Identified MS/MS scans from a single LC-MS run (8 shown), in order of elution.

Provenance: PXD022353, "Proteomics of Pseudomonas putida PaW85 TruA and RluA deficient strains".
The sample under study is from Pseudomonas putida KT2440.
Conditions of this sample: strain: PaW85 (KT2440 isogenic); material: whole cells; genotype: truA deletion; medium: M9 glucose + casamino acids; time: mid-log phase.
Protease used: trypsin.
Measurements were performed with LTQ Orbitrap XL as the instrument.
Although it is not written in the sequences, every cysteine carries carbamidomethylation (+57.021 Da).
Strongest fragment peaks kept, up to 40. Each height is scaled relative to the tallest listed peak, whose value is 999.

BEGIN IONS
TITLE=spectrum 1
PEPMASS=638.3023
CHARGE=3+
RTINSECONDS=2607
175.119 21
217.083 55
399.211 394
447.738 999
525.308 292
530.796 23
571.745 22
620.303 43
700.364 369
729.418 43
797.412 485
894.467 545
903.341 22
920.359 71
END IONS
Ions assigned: 700.364 (y_6), 797.412 (y_7), 399.211 (y_7++), 894.467 (y_8), 447.738 (y_8++), 217.083 (b_2), 920.359 (b_9), 620.303 (internal PPPAQE)
Peptide call: SETTNNTGDVPPPAQEQK (prob. 0.90)
Molecular formula: C78H125N23O33
Calculated monoisotopic mass: 1911.8810 Da
Precursor error: +2.1 ppm
Species: Pseudomonas putida

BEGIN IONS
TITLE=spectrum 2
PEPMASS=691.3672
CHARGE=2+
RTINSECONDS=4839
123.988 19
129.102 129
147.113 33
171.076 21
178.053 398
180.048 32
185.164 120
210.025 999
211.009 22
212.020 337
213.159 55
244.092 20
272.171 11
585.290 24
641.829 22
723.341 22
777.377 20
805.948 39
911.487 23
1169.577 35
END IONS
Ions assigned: 147.113 (y_1), 911.487 (y_8), 1169.577 (y_10), 585.290 (y_10++), 641.829 (y_11++), 213.159 (b_2), 723.341 (b_6), 129.102 (y_1-H2O), 185.164 (a_2)
Peptide call: VIEEHDLSIAQK (prob. 0.90)
Molecular formula: C60H100N16O21
Calculated monoisotopic mass: 1380.7249 Da
Precursor error: -3.7 ppm
Species: Pseudomonas putida

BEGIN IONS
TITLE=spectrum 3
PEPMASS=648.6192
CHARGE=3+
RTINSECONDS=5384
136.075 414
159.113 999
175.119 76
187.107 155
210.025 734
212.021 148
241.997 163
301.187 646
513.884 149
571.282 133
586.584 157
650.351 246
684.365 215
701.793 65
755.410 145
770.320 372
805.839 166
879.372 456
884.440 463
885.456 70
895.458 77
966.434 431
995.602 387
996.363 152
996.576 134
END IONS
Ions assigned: 175.119 (y_1), 701.793 (y_11++), 770.320 (y_12++), 805.839 (y_13++), 879.372 (y_14++), 586.584 (y_14+++), 187.107 (b_2), 159.113 (a_2)
Peptide call: SVFAHGVHLCDEECQR (prob. 0.90)
Molecular formula: C80H122N26O27S2
Calculated monoisotopic mass: 1942.8414 Da
Precursor error: -2.9 ppm
Species: Pseudomonas putida

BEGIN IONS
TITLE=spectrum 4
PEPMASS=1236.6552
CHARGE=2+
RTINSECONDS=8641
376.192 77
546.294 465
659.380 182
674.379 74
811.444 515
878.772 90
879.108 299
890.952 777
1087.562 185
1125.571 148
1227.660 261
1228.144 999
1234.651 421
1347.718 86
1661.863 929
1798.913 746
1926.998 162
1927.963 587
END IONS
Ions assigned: 376.192 (y_3), 546.294 (y_5), 659.380 (y_6), 1234.651 (y_11), 1347.718 (y_12), 1661.863 (y_15), 1798.913 (y_16), 1927.963 (y_17), 1087.562 (y_19++), 674.379 (b_6), 811.444 (b_7), 1125.571 (b_10), 1926.998 (b_17), 890.952 (y_16-H2O++), 1227.660 (precursor-H2O++), 1228.144 (precursor-NH3++)
Peptide call: GKLFVEHGQEIYNGQIIGLNSR (prob. 0.90)
Molecular formula: C110H174N32O33
Calculated monoisotopic mass: 2471.2921 Da
Precursor error: +1.5 ppm
Species: Pseudomonas putida

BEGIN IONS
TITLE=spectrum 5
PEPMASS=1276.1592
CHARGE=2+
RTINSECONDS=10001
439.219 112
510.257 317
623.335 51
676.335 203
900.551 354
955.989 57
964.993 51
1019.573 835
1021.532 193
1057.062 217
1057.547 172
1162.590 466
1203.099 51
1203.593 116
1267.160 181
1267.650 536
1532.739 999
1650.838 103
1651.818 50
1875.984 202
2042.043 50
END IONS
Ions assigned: 439.219 (y_3), 510.257 (y_4), 623.335 (y_5), 1019.573 (y_9), 1875.984 (y_17), 1162.590 (y_21++), 676.335 (b_6), 1532.739 (b_14), 964.993 (b_18++), 2042.043 (b_19), 1021.532 (b_19++), 1057.062 (b_20++), 1203.099 (b_22++), 955.989 (b_18-H2O++), 1267.160 (precursor-H2O++), 1267.650 (precursor-NH3++), 1203.593 (b_22++ isotope)
Peptide call: NLPHVDVRDVQGSDPVSLIAYEK (prob. 0.90)
Molecular formula: C112H179N31O37
Calculated monoisotopic mass: 2550.3078 Da
Precursor error: -1.6 ppm
Species: Pseudomonas putida

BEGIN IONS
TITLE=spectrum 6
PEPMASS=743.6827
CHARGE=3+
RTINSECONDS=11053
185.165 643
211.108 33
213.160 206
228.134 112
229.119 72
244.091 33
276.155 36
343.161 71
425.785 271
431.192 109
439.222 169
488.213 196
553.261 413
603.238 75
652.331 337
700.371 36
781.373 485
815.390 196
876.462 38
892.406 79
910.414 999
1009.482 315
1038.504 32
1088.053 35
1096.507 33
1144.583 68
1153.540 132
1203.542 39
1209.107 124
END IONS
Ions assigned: 276.155 (y_2), 439.222 (y_3), 553.261 (y_4), 652.331 (y_5), 781.373 (y_6), 910.414 (y_7), 1009.482 (y_8), 1096.507 (y_9), 1153.540 (y_10), 213.160 (b_2), 700.371 (b_7), 815.390 (b_8), 211.108 (y_3-H2O++), 892.406 (y_7-H2O), 1203.542 (b_12-NH3), 185.165 (a_2), 229.119 (internal ID), 343.161 (internal EVN), 431.192 (internal PFAD)
Peptide call: VIDGPFADFNGSVEEVNYEK (prob. 0.99)
Molecular formula: C100H145N23O35
Calculated monoisotopic mass: 2228.0273 Da
Precursor error: -0.5 ppm
Species: Pseudomonas putida

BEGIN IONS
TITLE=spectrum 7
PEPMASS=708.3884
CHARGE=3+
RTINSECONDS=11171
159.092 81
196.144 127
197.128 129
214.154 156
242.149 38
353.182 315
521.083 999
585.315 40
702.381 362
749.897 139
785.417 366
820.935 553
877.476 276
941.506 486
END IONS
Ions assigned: 585.315 (y_10++), 749.897 (y_13++), 785.417 (y_14++), 820.935 (y_15++), 877.476 (y_16++), 941.506 (y_17++), 242.149 (b_2), 353.182 (b_3-NH3), 214.154 (a_2), 702.381 (precursor-H2O+++)
Peptide call: QIQLAATLDEEGRELLPAR (prob. 0.90)
Molecular formula: C91H155N27O31
Calculated monoisotopic mass: 2122.1382 Da
Precursor error: +2.4 ppm
Species: Pseudomonas putida

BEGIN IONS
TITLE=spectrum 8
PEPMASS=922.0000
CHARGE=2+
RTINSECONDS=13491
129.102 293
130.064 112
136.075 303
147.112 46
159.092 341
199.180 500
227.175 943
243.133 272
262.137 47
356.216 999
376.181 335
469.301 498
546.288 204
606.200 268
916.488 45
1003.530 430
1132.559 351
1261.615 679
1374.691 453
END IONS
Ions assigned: 147.112 (y_1), 916.488 (y_8), 1003.530 (y_9), 1132.559 (y_10), 1261.615 (y_11), 1374.691 (y_12), 227.175 (b_2), 356.216 (b_3), 469.301 (b_4), 129.102 (y_1-H2O), 199.180 (a_2), 243.133 (internal IE)
Peptide call: LIELLEESGIDELEIK (prob. 0.99)
Molecular formula: C82H139N17O30
Calculated monoisotopic mass: 1841.9874 Da
Precursor error: -1.0 ppm
Species: Pseudomonas putida